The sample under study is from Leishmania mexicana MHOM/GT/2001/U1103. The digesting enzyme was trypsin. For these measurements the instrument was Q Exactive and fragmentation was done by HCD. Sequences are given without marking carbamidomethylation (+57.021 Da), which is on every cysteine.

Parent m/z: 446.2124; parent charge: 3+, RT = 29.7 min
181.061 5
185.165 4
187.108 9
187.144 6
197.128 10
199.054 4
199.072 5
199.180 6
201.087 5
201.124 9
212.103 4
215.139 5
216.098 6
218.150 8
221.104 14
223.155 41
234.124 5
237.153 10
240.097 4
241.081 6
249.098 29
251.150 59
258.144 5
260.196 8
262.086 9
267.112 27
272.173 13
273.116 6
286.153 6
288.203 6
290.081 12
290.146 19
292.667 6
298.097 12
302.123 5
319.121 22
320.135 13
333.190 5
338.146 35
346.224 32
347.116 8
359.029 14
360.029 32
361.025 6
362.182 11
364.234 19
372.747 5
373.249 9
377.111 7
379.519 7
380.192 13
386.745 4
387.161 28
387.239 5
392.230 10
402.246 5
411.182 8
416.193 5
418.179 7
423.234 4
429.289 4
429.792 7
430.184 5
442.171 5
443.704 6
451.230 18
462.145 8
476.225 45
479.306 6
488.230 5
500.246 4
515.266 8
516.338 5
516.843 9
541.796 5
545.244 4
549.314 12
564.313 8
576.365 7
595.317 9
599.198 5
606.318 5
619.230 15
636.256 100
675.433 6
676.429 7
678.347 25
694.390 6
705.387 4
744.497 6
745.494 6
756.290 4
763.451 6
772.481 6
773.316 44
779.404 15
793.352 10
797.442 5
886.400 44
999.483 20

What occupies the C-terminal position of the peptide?
R = arginine.

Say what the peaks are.
290.146 y(2), 476.225 y(3), 636.256 y(4), 773.316 y(5), 387.161 y(5)(2+), 886.400 y(6), 443.704 y(6)(2+), 999.483 y(7), 500.246 y(7)(2+), 379.519 y(8)(3+), 201.087 b(2), 338.146 b(3), 451.230 b(4), 564.313 b(5), 273.116 y(2)-NH3, 619.230 y(4)-NH3, 756.290 y(5)-NH3, 320.135 b(3)-H2O, 423.234 a(4), 362.182 EHL-H2O internal, 364.234 HLL internal, 380.192 EHL internal, 411.182 LHC internal, 462.145 CWD internal

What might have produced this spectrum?
AEHLLHCWDR [high]